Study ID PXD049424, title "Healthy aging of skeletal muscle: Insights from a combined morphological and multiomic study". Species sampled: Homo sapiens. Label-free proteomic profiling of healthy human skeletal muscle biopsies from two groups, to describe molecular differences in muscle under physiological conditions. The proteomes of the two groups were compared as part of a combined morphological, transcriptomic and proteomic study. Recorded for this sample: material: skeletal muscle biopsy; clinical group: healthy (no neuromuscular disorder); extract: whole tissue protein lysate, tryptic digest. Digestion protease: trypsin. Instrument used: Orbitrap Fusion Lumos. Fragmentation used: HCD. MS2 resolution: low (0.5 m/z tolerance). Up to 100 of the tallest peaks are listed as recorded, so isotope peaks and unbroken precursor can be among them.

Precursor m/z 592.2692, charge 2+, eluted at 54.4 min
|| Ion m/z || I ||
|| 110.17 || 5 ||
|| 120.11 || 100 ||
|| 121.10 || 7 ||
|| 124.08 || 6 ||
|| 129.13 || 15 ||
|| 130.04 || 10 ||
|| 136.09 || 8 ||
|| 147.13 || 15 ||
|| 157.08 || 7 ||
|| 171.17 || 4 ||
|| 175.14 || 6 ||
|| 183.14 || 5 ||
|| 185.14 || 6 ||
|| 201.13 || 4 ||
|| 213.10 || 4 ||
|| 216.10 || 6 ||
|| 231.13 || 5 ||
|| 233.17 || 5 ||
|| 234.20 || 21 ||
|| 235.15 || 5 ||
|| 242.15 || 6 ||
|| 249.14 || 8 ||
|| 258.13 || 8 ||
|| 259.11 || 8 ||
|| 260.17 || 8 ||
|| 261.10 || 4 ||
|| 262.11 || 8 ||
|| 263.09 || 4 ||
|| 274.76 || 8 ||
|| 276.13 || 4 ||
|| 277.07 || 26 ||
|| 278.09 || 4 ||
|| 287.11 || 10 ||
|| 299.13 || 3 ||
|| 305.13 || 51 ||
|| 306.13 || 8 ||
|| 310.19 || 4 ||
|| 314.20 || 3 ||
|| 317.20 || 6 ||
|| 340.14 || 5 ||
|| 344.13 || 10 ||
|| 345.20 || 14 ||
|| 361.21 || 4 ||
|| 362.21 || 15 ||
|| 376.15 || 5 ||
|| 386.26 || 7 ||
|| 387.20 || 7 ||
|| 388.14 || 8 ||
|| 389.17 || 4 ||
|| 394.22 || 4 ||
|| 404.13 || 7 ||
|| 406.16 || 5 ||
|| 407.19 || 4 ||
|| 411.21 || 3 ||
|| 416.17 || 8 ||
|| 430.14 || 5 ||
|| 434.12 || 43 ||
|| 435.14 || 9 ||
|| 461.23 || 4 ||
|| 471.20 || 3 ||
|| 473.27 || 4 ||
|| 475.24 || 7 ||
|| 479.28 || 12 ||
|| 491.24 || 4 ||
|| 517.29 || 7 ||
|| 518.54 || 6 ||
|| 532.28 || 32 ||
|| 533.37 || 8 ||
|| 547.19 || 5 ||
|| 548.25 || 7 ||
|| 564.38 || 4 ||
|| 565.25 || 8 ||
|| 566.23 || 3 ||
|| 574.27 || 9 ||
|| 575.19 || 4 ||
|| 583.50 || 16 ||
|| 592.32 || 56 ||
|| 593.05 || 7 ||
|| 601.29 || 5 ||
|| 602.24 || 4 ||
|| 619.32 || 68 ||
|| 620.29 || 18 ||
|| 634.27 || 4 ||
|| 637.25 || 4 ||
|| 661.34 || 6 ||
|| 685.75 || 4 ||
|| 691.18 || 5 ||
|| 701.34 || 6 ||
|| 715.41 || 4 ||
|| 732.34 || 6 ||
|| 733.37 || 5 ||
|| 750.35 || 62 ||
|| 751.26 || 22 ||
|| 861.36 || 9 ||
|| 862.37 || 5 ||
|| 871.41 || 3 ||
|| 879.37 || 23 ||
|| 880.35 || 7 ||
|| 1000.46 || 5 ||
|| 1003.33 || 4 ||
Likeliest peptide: (fo)-EFEMSGLQSK
Certainty: 85%
Mass error: +1.0 ppm; Explained intensity: 61%; Bond coverage: 8 of 9; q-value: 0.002; Protein's organism: Homo sapiens; Order not shown by the fragments: E1-F2
Identified fragments: imm. F (120.11); y1-H2O (129.13); y1 (147.13); y2-H2O (216.10); y2 (234.20); a2 (277.07); b2-H2O (287.11); b2 (305.13); y3-H2O (344.13); y3-NH3 (345.20); y3 (362.21); a3 (406.16); b3-H2O (416.17); b3 (434.12); b3 M+1 (435.14); y4 (475.24); y5 (532.28); y5 M+1 (533.37); b4-H2O (547.19); b4 (565.25); b4 M+1 (566.23); precursor-H2O^2 (583.50); y6-H2O (601.29); y6 (619.32); y6 M+1 (620.29); b5-H2O (634.27); b6-H2O (691.18); y7-H2O (732.34); y7 (750.35); y7 M+1 (751.26); y8-H2O (861.36); y8 (879.37); y8 M+1 (880.35)